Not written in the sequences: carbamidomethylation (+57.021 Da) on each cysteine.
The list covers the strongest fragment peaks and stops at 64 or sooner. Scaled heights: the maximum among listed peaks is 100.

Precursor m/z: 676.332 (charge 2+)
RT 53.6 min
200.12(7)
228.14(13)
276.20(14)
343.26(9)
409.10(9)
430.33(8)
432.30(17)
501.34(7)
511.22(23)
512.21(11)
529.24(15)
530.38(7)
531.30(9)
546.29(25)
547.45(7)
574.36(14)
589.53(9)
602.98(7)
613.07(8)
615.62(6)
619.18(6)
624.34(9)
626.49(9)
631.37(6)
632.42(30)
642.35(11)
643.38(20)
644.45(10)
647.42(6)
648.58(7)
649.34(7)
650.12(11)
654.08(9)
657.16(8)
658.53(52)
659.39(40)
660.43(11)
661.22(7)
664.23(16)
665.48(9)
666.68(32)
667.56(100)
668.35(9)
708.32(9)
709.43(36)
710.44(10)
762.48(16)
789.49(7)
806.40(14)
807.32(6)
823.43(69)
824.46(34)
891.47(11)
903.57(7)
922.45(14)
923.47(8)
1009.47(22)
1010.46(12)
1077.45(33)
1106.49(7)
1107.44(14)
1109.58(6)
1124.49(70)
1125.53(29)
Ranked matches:
1. NIDSVNYNGVTR - 99%
Modified residues: none
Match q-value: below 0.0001
Order taken from the database: N1-I2, G9-V10, T11-R12
Fragment matches:
667.56 parent-H2O 2+
1124.49 y10
823.43 y7
709.43 y6
824.46 y7 isotope
1125.53 y10 isotope
546.29 y5
511.22 b5-H2O
1009.47 y9
643.38 b6
432.30 y4
529.24 b5
922.45 y8
276.20 y2
806.40 b7
228.14 b2
1010.46 y9 isotope
710.44 y6 isotope
644.45 b6 isotope
343.26 b3
430.33 b4
923.47 y8 isotope
200.12 a2
501.34 a5
789.49 b7-NH3
530.38 b5 isotope
547.45 y5 isotope
1106.49 y10-H2O
807.32 b7 isotope

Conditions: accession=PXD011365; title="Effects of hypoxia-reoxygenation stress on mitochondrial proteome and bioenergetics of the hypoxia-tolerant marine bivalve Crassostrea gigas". The sample was taken from Magallana gigas. Sample conditions: material: gill mitochondria; extract: phosphoprotein-enriched mitochondrial proteins. Digestion protease: trypsin. The spectra were recorded with CID fragmentation. The fragment scans are low resolution (about ±0.5 m/z).